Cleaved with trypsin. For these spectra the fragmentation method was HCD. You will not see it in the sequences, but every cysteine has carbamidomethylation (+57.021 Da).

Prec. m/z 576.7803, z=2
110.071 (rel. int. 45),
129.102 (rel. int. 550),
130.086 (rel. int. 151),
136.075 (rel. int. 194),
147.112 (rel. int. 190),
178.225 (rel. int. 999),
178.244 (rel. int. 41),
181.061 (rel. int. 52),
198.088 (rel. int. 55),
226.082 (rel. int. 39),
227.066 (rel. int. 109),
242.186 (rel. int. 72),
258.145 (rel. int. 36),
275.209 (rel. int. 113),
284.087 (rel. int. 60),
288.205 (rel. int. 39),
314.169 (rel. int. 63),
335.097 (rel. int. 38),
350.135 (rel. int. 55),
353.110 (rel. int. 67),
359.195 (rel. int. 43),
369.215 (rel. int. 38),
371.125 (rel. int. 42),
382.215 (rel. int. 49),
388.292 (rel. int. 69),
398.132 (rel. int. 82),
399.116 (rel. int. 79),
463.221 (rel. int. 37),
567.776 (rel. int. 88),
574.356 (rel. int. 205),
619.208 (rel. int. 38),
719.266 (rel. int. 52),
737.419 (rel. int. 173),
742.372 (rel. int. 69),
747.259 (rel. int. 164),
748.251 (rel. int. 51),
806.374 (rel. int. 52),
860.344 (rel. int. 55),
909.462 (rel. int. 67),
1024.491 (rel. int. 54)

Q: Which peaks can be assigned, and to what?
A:
mz,ion
129.102,y1-H2O
574.356,y5
136.075,imm(Y)
147.112,y1
737.419,y6
747.259,b7-H2O
130.086,y1-NH3
275.209,y2
227.066,b2-NH3
567.776,precursor-H2O²⁺
398.132,b4-H2O
399.116,b4-NH3
242.186,int(LK)
388.292,y3
909.462,y8
284.087,b3-NH3
350.135,int(YGE)
860.344,b8-H2O
1024.491,y9
748.251,b7-NH3
226.082,b2-H2O
619.208,b6-NH3
369.215,y6²⁺
463.221,int(YGEL)

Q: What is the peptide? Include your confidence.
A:
* QDGDYGELKK: very strong, 99%